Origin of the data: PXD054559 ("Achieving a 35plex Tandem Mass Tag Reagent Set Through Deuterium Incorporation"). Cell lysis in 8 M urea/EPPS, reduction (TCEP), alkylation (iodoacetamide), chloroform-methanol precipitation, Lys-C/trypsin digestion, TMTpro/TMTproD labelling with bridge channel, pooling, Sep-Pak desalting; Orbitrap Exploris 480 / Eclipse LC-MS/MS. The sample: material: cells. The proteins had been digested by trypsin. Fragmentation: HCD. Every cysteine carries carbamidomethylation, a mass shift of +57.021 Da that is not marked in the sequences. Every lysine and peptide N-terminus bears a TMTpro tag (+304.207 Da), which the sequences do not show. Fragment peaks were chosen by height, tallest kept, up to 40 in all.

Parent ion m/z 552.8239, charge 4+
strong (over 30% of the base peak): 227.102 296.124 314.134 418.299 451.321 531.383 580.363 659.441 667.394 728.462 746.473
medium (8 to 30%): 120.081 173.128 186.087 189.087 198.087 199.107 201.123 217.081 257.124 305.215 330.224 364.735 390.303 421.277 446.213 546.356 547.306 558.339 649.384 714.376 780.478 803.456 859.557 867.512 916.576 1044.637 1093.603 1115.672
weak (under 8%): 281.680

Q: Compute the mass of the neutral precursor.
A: It is 2207.266 Da, since (m/z − 1.00728) × 4 gives that value.

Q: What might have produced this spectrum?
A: LLQSIGQAPESISEK [very strong]

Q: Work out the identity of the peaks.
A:
ion	m/z
internal-SI-CO	173.128
internal-GQ	186.087
internal-ES-CO	189.087
internal-PE-CO	199.107
internal-SI	201.123
internal-ES	217.081
internal-PE	227.102
internal-GQA	257.124
y2-H2O++	281.680
internal-PES-H2O	296.124
cleaved tag	305.215
internal-PES	314.134
a1	390.303
b1	418.299
y1	451.321
b2	531.383
y7++	547.306
y2	580.363
y3-H2O	649.384
b3	659.441
y3	667.394
b4-H2O	728.462
b4	746.473
y4	780.478
b5	859.557
y5	867.512
b6	916.576
b7	1044.637
y7	1093.603
b8	1115.672

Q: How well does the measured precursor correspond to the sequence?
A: Calculation gives m/z 552.8237, hence an error of +0.3 ppm.

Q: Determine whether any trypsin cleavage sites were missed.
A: Missed sites: 0.